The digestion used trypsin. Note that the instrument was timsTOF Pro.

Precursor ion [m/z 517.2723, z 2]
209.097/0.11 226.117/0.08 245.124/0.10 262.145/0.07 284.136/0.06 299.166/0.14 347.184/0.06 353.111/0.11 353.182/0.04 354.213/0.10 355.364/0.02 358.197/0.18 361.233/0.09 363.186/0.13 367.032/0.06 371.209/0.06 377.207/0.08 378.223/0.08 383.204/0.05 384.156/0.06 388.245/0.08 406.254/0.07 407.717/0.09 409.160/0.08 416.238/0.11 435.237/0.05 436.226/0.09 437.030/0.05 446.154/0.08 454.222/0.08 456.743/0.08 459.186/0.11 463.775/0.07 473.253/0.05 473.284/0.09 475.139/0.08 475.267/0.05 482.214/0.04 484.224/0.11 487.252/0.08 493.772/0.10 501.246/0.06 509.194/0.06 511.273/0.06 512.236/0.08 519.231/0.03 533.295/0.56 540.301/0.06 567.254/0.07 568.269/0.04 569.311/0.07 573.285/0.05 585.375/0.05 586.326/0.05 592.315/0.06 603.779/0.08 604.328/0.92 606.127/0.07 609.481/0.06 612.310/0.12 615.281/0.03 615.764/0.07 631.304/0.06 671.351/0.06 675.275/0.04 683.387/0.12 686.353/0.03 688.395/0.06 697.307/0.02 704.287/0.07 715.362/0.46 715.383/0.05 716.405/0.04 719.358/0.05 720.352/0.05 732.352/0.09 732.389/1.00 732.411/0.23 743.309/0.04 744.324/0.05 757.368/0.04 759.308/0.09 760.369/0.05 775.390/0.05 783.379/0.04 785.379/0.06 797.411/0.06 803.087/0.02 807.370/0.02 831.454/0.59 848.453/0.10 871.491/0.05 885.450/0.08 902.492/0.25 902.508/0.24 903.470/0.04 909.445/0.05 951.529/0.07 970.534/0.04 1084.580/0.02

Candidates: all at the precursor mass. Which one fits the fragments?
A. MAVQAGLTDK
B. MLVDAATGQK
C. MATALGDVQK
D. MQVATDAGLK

A, peptide MAVQAGLTDK. Ion types: b and y; matched: 8 for A, 1 for B, 3 for C and 2 for D.

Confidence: high
Matched peaks: 363.19 is y3, 407.72 is y8-NH3^2+, 473.25 is a5, 484.22 is b5-NH3, 501.25 is b5, 533.30 is y5, 604.33 is y6, 671.35 is b7, 715.36 is y7-NH3, 732.39 is y7, 831.45 is y8, 902.49 is y9